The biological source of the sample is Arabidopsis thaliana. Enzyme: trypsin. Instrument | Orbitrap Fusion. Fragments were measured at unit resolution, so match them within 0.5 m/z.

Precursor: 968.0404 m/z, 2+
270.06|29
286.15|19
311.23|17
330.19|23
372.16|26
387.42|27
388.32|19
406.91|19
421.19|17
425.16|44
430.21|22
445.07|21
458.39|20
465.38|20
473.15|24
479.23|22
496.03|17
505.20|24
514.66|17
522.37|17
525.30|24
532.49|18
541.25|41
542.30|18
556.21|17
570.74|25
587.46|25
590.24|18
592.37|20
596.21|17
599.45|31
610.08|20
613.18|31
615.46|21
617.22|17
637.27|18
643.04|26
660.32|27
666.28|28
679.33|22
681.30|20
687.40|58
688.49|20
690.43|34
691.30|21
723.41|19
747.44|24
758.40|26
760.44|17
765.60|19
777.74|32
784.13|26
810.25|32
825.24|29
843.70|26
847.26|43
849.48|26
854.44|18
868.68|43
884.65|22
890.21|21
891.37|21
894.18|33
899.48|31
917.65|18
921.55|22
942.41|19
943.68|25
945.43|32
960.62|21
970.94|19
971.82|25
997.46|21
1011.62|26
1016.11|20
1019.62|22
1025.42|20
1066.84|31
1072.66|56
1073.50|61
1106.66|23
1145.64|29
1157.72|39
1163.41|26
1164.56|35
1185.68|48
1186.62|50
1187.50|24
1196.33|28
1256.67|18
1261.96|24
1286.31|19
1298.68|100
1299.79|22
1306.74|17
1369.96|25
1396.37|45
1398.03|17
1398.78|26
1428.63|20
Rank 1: YFNLVLITNVAGAGDIVR
ID confidence: very high, 99%
Other candidates: none close
Calculated mass: 1934.0625 Da; Explained intensity: 16%; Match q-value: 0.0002; Measured neutral mass: 1934.066 Da; Order not shown by the fragments: Y1-F2, L4-V5, T8-V10, G12-D15, I16-R18
Matched peaks:
- 311.23: b2
- 387.42: y3
- 425.16: b3
- 637.27: b5
- 687.40: y7
- 688.49: y7 iso1
- 758.40: y8
- 1072.66: y11
- 1185.68: y12
- 1298.68: y13
- 1299.79: y13 iso1